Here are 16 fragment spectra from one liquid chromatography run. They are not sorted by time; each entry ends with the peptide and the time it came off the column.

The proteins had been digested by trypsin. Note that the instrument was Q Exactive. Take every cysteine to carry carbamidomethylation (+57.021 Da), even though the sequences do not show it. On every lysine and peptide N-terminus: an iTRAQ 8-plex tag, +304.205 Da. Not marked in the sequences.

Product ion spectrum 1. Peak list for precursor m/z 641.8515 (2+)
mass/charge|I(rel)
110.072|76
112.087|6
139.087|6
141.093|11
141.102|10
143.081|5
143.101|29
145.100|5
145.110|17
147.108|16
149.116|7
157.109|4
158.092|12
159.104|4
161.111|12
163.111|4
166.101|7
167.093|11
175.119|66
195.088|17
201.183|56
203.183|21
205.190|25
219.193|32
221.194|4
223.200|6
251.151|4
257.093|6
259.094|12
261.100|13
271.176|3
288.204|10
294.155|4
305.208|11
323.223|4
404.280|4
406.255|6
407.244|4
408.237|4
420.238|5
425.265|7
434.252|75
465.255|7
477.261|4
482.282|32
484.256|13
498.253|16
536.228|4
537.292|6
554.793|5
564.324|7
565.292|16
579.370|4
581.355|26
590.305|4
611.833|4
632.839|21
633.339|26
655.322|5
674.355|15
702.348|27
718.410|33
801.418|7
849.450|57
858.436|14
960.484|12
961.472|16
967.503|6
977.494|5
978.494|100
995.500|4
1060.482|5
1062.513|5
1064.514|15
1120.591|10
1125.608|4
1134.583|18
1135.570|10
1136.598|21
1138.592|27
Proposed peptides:
* EMHVGHLR 99%
Peaks accounted for: 175.119: y1+, 288.204: y2+, 425.265: y3+, 482.282: y4+, 581.355: y5+, 718.410: y6+, 849.450: y7+, 434.252: b1+, 565.292: b2+, 702.348: b3+, 801.418: b4+, 858.436: b5+, 995.500: b6+, 498.253: b6++, 554.793: b7++, 157.109: y1-H2O+, 158.092: y1-NH3+, 271.176: y2-NH3+, 408.237: y3-NH3+, 465.255: y4-NH3+, 564.324: y5-NH3+, 977.494: b6-H2O+, 406.255: a1+, 537.292: a2+, 674.355: a3+, 967.503: a6+, 632.839: precursor-H2O++, 633.339: precursor-NH3++, 167.093: GH-CO internal, 195.088: GH internal, 251.151: HL internal, 294.155: HVG internal, 110.072: Imm-H, 112.087: Imm-R-NH3
Elution time: 11.1 minutes

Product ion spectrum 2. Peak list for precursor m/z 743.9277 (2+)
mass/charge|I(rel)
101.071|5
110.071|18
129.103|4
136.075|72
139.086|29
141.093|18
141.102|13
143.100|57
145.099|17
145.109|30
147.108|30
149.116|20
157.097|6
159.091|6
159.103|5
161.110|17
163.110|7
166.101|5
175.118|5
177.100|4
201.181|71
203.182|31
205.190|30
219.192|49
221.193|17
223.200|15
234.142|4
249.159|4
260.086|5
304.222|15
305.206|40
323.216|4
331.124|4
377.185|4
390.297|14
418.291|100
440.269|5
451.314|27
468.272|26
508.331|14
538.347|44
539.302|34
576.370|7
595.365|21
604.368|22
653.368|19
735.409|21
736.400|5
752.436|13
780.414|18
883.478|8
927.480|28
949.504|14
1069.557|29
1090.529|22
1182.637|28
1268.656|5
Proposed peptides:
* IWMVDSK 99%
Peaks accounted for: 451.314: y1+, 538.347: y2+, 653.368: y3+, 752.436: y4+, 883.478: y5+, 1069.557: y6+, 418.291: b1+, 604.368: b2+, 735.409: b3+, 949.504: b5+, 390.297: a1+, 576.370: a2+, 159.091: Imm-W
Elution time: 39.5 minutes

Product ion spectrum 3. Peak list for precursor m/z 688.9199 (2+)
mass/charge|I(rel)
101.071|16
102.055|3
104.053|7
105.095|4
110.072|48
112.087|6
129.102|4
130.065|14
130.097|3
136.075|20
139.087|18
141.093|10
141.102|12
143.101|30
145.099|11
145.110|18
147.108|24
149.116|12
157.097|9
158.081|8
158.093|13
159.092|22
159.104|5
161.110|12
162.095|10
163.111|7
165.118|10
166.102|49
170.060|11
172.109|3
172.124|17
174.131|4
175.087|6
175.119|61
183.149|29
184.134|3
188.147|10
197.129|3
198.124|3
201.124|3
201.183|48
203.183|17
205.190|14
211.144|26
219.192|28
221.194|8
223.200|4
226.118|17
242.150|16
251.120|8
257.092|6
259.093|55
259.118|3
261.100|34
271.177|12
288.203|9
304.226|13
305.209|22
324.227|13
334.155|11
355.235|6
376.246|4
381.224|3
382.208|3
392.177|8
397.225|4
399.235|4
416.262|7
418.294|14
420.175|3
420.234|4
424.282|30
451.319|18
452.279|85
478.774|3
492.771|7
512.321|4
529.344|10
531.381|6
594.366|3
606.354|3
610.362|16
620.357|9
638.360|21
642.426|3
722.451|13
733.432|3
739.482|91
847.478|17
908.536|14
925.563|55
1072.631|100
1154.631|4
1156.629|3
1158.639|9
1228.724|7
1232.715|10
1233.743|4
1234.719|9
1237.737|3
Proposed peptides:
* FWPIIQIR 99%
Peaks accounted for: 175.119: y1+, 288.203: y2+, 416.262: y3+, 529.344: y4+, 642.426: y5+, 739.482: y6+, 925.563: y7+, 452.279: b1+, 638.360: b2+, 158.093: y1-NH3+, 271.177: y2-NH3+, 399.235: y3-NH3+, 512.321: y4-NH3+, 722.451: y6-NH3+, 908.536: y7-NH3+, 424.282: a1+, 610.362: a2+, 324.227: PII internal, 355.235: IIQ internal, 397.225: WPI internal, 101.071: Imm-Q, 112.087: Imm-R-NH3, 159.092: Imm-W
Elution time: 56.8 minutes

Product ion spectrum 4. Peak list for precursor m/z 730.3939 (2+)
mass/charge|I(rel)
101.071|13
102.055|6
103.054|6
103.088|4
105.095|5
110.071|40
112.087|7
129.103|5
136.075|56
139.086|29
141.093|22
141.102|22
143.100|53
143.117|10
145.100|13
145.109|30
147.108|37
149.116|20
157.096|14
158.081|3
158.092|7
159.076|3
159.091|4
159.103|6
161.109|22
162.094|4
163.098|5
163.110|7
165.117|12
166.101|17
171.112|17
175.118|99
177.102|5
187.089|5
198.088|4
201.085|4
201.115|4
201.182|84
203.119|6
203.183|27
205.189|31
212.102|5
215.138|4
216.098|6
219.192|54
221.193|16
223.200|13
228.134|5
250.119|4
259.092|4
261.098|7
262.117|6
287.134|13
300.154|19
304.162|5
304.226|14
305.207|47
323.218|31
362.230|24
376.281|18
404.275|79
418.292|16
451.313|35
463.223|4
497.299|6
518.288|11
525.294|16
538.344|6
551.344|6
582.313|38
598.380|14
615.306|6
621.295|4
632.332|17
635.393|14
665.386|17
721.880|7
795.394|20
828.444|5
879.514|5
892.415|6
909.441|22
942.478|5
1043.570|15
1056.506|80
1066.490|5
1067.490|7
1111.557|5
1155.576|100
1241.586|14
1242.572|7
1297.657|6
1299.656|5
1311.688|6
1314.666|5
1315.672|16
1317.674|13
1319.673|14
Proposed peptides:
* VFNYNTLER 99%
Peaks accounted for: 175.118: y1+, 304.162: y2+, 518.288: y4+, 632.332: y5+, 795.394: y6+, 909.441: y7+, 1056.506: y8+, 404.275: b1+, 551.344: b2+, 665.386: b3+, 828.444: b4+, 942.478: b5+, 158.092: y1-NH3+, 287.134: y2-NH3+, 615.306: y5-NH3+, 892.415: y7-NH3+, 376.281: a1+, 721.880: precursor-NH3++, 102.055: Imm-E, 112.087: Imm-R-NH3, 136.075: Imm-Y
Elution time: 34.1 minutes

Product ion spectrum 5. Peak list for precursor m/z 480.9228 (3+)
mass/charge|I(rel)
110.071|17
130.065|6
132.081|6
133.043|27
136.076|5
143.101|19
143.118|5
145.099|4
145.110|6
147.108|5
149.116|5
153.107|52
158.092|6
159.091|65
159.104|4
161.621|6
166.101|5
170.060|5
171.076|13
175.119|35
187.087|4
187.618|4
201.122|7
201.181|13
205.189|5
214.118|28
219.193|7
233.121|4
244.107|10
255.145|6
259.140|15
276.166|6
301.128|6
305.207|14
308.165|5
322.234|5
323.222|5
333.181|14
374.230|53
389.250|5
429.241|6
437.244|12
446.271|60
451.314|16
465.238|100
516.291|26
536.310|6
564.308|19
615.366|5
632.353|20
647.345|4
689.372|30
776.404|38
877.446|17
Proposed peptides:
* CVTSGWGLTR 99%
Peaks accounted for: 175.119: y1+, 276.166: y2+, 389.250: y3+, 446.271: y4+, 632.353: y5+, 689.372: y6+, 776.404: y7+, 877.446: y8+, 465.238: b1+, 564.308: b2+, 158.092: y1-NH3+, 259.140: y2-NH3+, 429.241: y4-NH3+, 308.165: y5-NH3++, 647.345: b3-H2O+, 437.244: a1+, 536.310: a2+, 201.122: VT internal, 244.107: GW internal, 301.128: GWG internal, 133.043: Imm-C(cam), 159.091: Imm-W
Elution time: 28.1 minutes

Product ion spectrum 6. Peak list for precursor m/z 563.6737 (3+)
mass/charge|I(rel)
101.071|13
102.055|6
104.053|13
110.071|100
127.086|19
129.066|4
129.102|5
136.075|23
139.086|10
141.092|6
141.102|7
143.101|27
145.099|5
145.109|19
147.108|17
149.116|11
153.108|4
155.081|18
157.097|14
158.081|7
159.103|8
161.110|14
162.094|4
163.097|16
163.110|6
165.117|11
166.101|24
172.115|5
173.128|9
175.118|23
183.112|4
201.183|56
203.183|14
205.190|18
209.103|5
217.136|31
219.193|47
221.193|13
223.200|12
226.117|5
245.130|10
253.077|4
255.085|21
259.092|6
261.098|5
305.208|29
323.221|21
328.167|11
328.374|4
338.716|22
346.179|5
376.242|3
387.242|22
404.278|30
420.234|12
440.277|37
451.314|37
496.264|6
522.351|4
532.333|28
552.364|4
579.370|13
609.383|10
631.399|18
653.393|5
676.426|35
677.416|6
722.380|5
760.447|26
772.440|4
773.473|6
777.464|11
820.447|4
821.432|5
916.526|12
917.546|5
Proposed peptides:
* VQVEVGPPGAK 99%
Peaks accounted for: 451.314: y1+, 522.351: y2+, 579.370: y3+, 676.426: y4+, 338.716: y4++, 773.473: y5+, 387.242: y5++, 404.278: b1+, 532.333: b2+, 631.399: b3+, 760.447: b4+, 916.526: b6+, 226.117: PGA internal, 101.071: Imm-Q, 102.055: Imm-E, 305.208: whole tag
Elution time: 18.8 minutes

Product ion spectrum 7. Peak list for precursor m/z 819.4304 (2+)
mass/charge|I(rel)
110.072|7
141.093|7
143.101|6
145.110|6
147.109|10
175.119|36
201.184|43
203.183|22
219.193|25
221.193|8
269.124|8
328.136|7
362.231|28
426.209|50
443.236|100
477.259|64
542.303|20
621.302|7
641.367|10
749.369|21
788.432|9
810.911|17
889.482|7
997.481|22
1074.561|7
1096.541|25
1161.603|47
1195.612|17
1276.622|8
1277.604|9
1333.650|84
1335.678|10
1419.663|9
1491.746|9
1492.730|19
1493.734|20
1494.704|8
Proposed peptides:
* GDSGGATFVVPGNR 99%
Peaks accounted for: 175.119: y1+, 443.236: y4+, 542.303: y5+, 641.367: y6+, 788.432: y7+, 889.482: y8+, 1074.561: y11+, 1161.603: y12+, 1276.622: y13+, 362.231: b1+, 477.259: b2+, 621.302: b4+, 749.369: b6+, 997.481: b8+, 1096.541: b9+, 1195.612: b10+, 426.209: y4-NH3+, 810.911: precursor-NH3++, 269.124: PGN internal
Elution time: 17.8 minutes

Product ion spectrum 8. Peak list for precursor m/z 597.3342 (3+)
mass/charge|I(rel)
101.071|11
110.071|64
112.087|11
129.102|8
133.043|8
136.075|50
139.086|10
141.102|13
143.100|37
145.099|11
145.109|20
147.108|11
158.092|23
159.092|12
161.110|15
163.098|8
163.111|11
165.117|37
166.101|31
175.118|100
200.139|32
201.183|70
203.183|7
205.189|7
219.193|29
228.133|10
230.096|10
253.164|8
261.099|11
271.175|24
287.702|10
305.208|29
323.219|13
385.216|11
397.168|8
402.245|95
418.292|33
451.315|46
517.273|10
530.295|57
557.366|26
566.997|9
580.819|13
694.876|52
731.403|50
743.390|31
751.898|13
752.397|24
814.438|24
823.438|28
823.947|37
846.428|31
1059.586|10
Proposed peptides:
* IRPCIDTIDNLR 99%
Peaks accounted for: 175.118: y1+, 402.245: y3+, 517.273: y4+, 731.403: y6+, 846.428: y7+, 418.292: b1+, 287.702: b2++, 1059.586: b6+, 530.295: b6++, 580.819: b7++, 694.876: b9++, 751.898: b10++, 158.092: y1-NH3+, 271.175: y2-NH3+, 385.216: y3-NH3+, 557.366: b2-NH3+, 743.390: b10-NH3++, 200.139: NL-CO internal, 228.133: NL internal, 112.087: Imm-R-NH3, 133.043: Imm-C(cam)
Elution time: 33.2 minutes

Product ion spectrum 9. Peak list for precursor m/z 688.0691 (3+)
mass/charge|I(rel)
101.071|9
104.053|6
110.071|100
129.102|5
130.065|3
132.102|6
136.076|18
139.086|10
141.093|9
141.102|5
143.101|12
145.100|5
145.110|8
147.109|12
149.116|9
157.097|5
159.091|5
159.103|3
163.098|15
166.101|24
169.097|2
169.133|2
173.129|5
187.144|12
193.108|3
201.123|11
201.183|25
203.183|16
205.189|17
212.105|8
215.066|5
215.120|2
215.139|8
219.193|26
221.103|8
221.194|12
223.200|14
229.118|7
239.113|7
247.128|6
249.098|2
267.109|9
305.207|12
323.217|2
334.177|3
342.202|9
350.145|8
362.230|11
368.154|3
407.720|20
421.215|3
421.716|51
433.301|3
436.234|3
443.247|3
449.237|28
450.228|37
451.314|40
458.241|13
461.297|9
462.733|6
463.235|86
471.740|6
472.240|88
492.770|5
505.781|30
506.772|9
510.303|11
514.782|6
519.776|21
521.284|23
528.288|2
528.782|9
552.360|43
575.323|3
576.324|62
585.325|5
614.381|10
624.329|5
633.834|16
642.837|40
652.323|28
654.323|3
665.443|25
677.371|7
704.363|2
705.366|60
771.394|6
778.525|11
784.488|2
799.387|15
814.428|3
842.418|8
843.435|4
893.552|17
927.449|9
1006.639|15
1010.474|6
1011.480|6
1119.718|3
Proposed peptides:
* GVDEHTIIDILTK 99%
Peaks accounted for: 451.314: y1+, 552.360: y2+, 665.443: y3+, 778.525: y4+, 893.552: y5+, 1006.639: y6+, 1119.718: y7+, 362.230: b1+, 461.297: b2+, 576.324: b3+, 705.366: b4+, 842.418: b5+, 421.716: b5++, 472.240: b6++, 528.782: b7++, 585.325: b8++, 642.837: b9++, 463.235: b6-H2O++, 519.776: b7-H2O++, 633.834: b9-H2O++, 433.301: a2+, 677.371: a4+, 814.428: a5+, 187.144: TI-CO internal, 201.123: ID-CO internal, 215.139: TI internal, 221.103: HT-H2O internal, 229.118: ID internal, 239.113: HT internal, 350.145: EHT-H2O internal, 368.154: EHT internal, 443.247: TIID internal, 110.071: Imm-H, 305.207: whole tag
Elution time: 54.5 minutes

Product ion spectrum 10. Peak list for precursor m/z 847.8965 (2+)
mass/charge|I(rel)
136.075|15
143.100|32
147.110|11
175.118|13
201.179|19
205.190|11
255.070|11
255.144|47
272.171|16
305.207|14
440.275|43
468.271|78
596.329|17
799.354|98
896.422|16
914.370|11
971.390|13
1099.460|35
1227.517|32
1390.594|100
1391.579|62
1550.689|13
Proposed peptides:
* YQQGDFGYCPR 99%
Peaks accounted for: 175.118: y1+, 272.171: y2+, 799.354: y6+, 914.370: y7+, 971.390: y8+, 1099.460: y9+, 1227.517: y10+, 468.271: b1+, 596.329: b2+, 255.144: y2-NH3+, 440.275: a1+, 136.075: Imm-Y
Elution time: 19.9 minutes

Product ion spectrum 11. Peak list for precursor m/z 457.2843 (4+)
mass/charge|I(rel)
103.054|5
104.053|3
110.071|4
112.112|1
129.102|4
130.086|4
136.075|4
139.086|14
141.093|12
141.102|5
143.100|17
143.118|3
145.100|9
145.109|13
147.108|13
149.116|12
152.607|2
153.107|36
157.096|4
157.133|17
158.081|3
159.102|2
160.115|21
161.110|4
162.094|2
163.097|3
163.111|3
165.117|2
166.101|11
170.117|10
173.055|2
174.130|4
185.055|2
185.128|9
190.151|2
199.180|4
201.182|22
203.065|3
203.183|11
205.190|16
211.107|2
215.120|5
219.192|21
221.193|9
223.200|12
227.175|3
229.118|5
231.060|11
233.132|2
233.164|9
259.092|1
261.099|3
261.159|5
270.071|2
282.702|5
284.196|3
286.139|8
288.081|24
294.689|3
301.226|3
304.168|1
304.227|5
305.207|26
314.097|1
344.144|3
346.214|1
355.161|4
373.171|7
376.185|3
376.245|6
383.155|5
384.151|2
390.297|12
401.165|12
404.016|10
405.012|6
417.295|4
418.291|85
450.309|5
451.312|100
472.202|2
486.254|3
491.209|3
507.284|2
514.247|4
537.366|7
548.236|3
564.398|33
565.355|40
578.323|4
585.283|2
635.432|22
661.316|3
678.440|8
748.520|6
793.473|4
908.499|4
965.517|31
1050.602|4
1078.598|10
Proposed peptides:
* IFIDDGLLALK 99%
Peaks accounted for: 451.312: y1+, 564.398: y2+, 282.702: y2++, 635.432: y3+, 748.520: y4+, 418.291: b1+, 565.355: b2+, 678.440: b3+, 793.473: b4+, 908.499: b5+, 965.517: b6+, 1078.598: b7+, 390.297: a1+, 537.366: a2+, 1050.602: a7+, 284.196: GLL internal, 286.139: DGL internal, 288.081: DDG internal, 344.144: IDD internal, 376.185: FID internal, 401.165: IDDG internal, 491.209: FIDD internal, 305.207: whole tag
Elution time: 56.8 minutes

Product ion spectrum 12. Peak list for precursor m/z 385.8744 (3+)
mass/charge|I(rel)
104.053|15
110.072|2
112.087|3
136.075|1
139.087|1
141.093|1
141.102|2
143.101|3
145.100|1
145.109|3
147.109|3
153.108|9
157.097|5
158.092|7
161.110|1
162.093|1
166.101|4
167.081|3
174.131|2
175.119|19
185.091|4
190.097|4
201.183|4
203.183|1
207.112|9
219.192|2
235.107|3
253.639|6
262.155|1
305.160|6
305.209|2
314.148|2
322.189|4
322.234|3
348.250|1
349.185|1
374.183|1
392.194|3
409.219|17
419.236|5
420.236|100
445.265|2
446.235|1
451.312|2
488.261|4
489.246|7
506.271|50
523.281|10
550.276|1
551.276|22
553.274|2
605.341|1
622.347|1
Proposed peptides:
* DMVPSFR 99%
Peaks accounted for: 175.119: y1+, 322.189: y2+, 409.219: y3+, 506.271: y4+, 253.639: y4++, 605.341: y5+, 420.236: b1+, 551.276: b2+, 158.092: y1-NH3+, 305.160: y2-NH3+, 392.194: y3-NH3+, 488.261: y4-H2O+, 489.246: y4-NH3+, 523.281: a2+, 622.347: a3+, 157.097: PS-CO internal, 167.081: PS-H2O internal, 185.091: PS internal, 207.112: SF-CO internal, 235.107: SF internal, 104.053: Imm-M, 112.087: Imm-R-NH3
Elution time: 25.0 minutes

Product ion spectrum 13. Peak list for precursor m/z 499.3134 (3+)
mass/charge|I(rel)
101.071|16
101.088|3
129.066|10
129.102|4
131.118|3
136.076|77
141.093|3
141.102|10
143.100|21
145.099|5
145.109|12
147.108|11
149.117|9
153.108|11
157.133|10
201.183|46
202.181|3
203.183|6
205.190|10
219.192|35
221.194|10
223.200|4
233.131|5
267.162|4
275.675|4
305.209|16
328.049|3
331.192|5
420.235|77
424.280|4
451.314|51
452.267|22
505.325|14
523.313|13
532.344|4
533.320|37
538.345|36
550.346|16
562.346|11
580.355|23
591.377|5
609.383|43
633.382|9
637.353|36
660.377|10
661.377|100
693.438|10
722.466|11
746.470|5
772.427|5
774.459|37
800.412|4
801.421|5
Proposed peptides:
* DLQLLASK 99%
Peaks accounted for: 451.314: y1+, 538.345: y2+, 609.383: y3+, 722.466: y4+, 420.235: b1+, 533.320: b2+, 661.377: b3+, 774.459: b4+, 591.377: y3-H2O+, 505.325: a2+, 633.382: a3+, 746.470: a4+, 101.071: Imm-Q, 305.209: whole tag
Elution time: 35.4 minutes

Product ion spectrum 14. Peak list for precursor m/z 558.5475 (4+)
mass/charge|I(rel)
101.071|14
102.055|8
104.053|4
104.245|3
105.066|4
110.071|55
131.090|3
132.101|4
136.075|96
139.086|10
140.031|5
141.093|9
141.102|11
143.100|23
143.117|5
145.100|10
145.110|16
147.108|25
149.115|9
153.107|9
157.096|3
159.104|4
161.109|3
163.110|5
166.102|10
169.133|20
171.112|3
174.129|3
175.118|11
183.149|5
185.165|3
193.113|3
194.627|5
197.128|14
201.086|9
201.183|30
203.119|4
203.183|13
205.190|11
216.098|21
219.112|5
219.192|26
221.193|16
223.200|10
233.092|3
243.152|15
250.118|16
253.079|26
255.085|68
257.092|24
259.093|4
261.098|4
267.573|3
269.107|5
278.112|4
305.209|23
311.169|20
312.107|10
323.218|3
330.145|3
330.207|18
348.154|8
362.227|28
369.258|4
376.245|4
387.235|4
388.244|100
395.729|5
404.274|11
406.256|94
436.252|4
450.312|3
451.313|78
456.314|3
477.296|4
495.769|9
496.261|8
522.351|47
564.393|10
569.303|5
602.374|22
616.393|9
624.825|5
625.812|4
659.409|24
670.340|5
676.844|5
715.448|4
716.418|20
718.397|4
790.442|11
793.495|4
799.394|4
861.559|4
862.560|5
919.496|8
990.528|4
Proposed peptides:
* TPVNYSQFAEMHAK 99%
Peaks accounted for: 451.313: y1+, 522.351: y2+, 659.409: y3+, 330.207: y3++, 790.442: y4+, 395.729: y4++, 919.496: y5+, 990.528: y6+, 495.769: y6++, 569.303: y7++, 676.844: y9++, 406.256: b1+, 602.374: b3+, 716.418: b4+, 624.825: y8-NH3++, 311.169: PVN internal, 348.154: FAE internal, 101.071: Imm-Q, 102.055: Imm-E, 104.053: Imm-M, 110.071: Imm-H, 136.075: Imm-Y, 305.209: whole tag
Elution time: 29.6 minutes

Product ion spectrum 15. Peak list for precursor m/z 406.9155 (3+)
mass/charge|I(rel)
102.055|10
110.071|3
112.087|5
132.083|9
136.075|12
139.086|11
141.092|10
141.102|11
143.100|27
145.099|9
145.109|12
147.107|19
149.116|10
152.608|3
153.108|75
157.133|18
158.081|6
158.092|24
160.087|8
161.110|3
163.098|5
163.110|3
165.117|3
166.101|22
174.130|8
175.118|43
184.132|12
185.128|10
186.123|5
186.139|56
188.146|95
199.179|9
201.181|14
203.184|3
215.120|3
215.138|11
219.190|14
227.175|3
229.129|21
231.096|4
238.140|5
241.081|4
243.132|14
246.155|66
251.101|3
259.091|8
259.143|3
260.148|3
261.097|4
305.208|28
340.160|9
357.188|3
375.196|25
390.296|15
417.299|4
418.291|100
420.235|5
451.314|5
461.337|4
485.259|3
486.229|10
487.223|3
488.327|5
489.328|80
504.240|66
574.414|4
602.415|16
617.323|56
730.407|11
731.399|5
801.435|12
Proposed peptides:
* IALLEEAR 95%
Peaks accounted for: 175.118: y1+, 246.155: y2+, 375.196: y3+, 504.240: y4+, 617.323: y5+, 730.407: y6+, 801.435: y7+, 418.291: b1+, 489.328: b2+, 602.415: b3+, 158.092: y1-NH3+, 229.129: y2-NH3+, 357.188: y3-H2O+, 486.229: y4-H2O+, 390.296: a1+, 461.337: a2+, 574.414: a3+, 157.133: AL-CO internal, 185.128: AL internal, 199.179: LL-CO internal, 215.138: LE-CO internal, 227.175: LL internal, 231.096: EE-CO internal, 241.081: EE-H2O internal, 243.132: LE internal, 259.091: EE internal, 485.259: LLEE internal, 102.055: Imm-E, 112.087: Imm-R-NH3, 305.208: whole tag
Elution time: 48.4 minutes

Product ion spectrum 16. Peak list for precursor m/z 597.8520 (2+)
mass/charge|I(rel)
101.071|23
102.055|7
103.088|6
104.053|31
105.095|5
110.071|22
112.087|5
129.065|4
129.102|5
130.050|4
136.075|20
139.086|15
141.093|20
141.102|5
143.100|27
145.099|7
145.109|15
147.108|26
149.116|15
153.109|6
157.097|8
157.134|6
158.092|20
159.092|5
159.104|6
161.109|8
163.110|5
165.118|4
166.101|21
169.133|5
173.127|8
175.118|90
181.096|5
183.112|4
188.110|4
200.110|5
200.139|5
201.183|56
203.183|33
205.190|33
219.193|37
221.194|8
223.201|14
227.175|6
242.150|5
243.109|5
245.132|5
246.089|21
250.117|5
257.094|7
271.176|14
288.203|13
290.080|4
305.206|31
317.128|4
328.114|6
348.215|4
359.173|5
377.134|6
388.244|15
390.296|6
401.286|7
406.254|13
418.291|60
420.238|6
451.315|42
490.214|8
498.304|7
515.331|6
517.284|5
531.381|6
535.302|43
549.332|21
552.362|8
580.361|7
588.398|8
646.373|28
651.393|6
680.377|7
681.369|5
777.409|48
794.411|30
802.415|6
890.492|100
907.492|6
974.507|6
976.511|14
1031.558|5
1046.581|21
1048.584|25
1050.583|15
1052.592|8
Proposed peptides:
* LMMNLLR 99%
Peaks accounted for: 175.118: y1+, 288.203: y2+, 401.286: y3+, 515.331: y4+, 646.373: y5+, 777.409: y6+, 418.291: b1+, 549.332: b2+, 680.377: b3+, 794.411: b4+, 907.492: b5+, 158.092: y1-NH3+, 271.176: y2-NH3+, 498.304: y4-NH3+, 890.492: b5-NH3+, 390.296: a1+, 359.173: MNL internal, 490.214: MMNL internal, 104.053: Imm-M, 112.087: Imm-R-NH3
Elution time: 54.6 minutes